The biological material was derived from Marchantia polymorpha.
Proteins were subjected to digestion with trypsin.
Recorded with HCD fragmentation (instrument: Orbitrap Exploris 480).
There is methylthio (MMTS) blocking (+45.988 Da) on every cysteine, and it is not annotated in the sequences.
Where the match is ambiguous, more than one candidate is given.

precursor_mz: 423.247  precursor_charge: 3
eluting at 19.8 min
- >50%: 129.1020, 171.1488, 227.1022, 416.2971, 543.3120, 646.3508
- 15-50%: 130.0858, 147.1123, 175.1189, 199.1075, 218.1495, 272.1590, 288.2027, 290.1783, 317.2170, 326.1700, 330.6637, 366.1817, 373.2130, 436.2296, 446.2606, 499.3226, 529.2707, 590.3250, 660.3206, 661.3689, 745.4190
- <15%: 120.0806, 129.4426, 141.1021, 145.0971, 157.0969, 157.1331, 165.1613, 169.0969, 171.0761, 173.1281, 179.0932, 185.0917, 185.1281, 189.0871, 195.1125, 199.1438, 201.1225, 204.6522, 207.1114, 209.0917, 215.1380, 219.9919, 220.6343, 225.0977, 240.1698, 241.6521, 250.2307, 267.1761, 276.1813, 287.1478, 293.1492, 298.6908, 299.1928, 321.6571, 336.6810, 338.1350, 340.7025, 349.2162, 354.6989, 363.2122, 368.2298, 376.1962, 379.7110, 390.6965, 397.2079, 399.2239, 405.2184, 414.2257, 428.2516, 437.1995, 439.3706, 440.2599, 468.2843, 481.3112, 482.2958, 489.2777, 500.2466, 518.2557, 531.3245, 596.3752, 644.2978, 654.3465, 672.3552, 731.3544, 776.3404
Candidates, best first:
1. KKIEPEPEVAK (prob. 0.99)
Calculated monoisotopic mass: 1266.7184 Da
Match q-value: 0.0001
Fragment annotation: b(2)++ (129.10), y(1)-NH3+ (130.09), y(1)+ (147.11), y(2)-NH3+ (201.12), y(2)+ (218.15), b(2)-NH3+ (240.17), b(4)-NH3++ (241.65), y(5)++ (272.16), b(5)-NH3++ (290.18), b(5)++ (298.69), y(3)+ (317.22), int PEV (326.17), y(6)++ (336.68), b(6)-NH3++ (354.70), b(6)++ (363.21), int PEVA (397.21), y(4)-H2O+ (428.25), y(4)+ (446.26), b(4)-H2O+ (481.31), b(4)-NH3+ (482.30), b(4)+ (499.32), y(5)+ (543.31), b(5)+ (596.38), y(6)-H2O+ (654.35), y(6)+ (672.36)